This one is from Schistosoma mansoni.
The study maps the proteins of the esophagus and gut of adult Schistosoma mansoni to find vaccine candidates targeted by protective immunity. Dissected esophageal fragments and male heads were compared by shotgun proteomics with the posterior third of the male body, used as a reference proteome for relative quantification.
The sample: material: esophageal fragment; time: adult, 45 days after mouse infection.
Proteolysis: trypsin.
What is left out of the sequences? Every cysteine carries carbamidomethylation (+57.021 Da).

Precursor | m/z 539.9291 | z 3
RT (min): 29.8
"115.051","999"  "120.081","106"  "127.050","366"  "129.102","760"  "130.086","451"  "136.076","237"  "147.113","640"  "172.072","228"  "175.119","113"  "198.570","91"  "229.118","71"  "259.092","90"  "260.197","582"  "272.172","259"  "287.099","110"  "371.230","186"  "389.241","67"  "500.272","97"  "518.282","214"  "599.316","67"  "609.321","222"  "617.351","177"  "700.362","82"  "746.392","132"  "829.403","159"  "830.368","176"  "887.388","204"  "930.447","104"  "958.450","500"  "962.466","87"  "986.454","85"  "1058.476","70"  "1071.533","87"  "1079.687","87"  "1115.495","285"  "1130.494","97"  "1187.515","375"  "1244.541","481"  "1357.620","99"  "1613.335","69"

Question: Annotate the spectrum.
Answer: 147.113 -> y1+; 260.197 -> y2+; 389.241 -> y3+; 518.282 -> y4+; 617.351 -> y5+; 746.392 -> y6+; 962.466 -> y8+; 609.321 -> y10++; 115.051 -> b2+; 172.072 -> b3+; 129.102 -> y1-H2O+; 130.086 -> y1-NH3+; 371.230 -> y3-H2O+; 500.272 -> y4-H2O+; 229.118 -> internal EV; 259.092 -> internal EE; 287.099 -> internal GGGD

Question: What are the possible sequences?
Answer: GGGGGDVRSEEVEELK, very high

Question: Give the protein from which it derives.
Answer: Paramyosin (A0A3Q0KIP4), residues 1361 to 1376 (not unique: other genes encoding it, 3).

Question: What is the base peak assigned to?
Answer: Assignment for m/z 115.051: b2+, i.e. the first 2 residues (GG), charge 1+.